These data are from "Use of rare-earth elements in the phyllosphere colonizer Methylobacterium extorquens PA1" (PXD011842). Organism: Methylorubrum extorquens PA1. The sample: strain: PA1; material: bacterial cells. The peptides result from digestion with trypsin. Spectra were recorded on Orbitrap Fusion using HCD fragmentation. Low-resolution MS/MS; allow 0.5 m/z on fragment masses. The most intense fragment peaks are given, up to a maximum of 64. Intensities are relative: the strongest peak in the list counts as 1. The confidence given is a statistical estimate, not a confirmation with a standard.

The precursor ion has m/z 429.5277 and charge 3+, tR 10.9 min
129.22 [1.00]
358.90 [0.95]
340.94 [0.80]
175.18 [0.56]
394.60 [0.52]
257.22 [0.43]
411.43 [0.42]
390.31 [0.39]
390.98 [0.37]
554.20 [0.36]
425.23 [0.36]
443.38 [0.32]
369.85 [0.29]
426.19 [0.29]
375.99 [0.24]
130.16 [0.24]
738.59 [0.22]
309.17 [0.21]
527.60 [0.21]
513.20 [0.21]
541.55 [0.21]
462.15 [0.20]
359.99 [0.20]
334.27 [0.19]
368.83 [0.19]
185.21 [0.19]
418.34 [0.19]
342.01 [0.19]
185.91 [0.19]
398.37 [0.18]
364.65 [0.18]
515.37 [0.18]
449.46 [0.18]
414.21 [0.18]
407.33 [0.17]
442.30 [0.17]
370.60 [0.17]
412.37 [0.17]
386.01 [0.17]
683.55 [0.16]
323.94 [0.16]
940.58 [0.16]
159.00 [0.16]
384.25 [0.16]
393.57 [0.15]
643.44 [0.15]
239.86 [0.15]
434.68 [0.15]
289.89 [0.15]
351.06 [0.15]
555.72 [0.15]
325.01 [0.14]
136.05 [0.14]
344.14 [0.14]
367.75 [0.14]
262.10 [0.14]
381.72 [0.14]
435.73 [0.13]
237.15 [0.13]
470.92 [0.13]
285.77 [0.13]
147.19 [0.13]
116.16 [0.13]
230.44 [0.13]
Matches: {"MSKSDPSEYSR": "99%"}
Mods: none
Error: +0.3 ppm
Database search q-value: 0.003
From protein: Tryptophan--tRNA ligase (trpS, Q8RP97)
Protein positions: 209-219
Organism: Methylorubrum extorquens
Matched peaks:
129.22 [1.00] (?)
358.90 [0.95] (?)
340.94 [0.80] (?)
175.18 [0.56] (y1)
394.60 [0.52] (?)
257.22 [0.43] (?)
411.43 [0.42] (?)
390.31 [0.39] (?)
390.98 [0.37] (?)
554.20 [0.36] (y4)
425.23 [0.36] (y3)
443.38 [0.32] (?)
369.85 [0.29] (y6++)
426.19 [0.29] (?)
375.99 [0.24] (?)
130.16 [0.24] (?)
738.59 [0.22] (?)
309.17 [0.21] (?)
527.60 [0.21] (?)
513.20 [0.21] (b9++)
541.55 [0.21] (?)
462.15 [0.20] (?)
359.99 [0.20] (?)
334.27 [0.19] (?)
368.83 [0.19] (?)
185.21 [0.19] (?)
418.34 [0.19] (?)
342.01 [0.19] (?)
185.91 [0.19] (?)
398.37 [0.18] (?)
364.65 [0.18] (?)
515.37 [0.18] (?)
449.46 [0.18] (?)
414.21 [0.18] (?)
407.33 [0.17] (?)
442.30 [0.17] (?)
370.60 [0.17] (?)
412.37 [0.17] (?)
386.01 [0.17] (?)
683.55 [0.16] (?)
323.94 [0.16] (b6++)
940.58 [0.16] (y8)
159.00 [0.16] (?)
384.25 [0.16] (?)
393.57 [0.15] (?)
643.44 [0.15] (?)
239.86 [0.15] (?)
434.68 [0.15] (?)
289.89 [0.15] (?)
351.06 [0.15] (?)
555.72 [0.15] (?)
325.01 [0.14] (?)
136.05 [0.14] (immonium Y)
344.14 [0.14] (?)
367.75 [0.14] (?)
262.10 [0.14] (y2)
381.72 [0.14] (?)
435.73 [0.13] (?)
237.15 [0.13] (?)
470.92 [0.13] (y8++)
285.77 [0.13] (?)
147.19 [0.13] (?)
116.16 [0.13] (?)
230.44 [0.13] (?)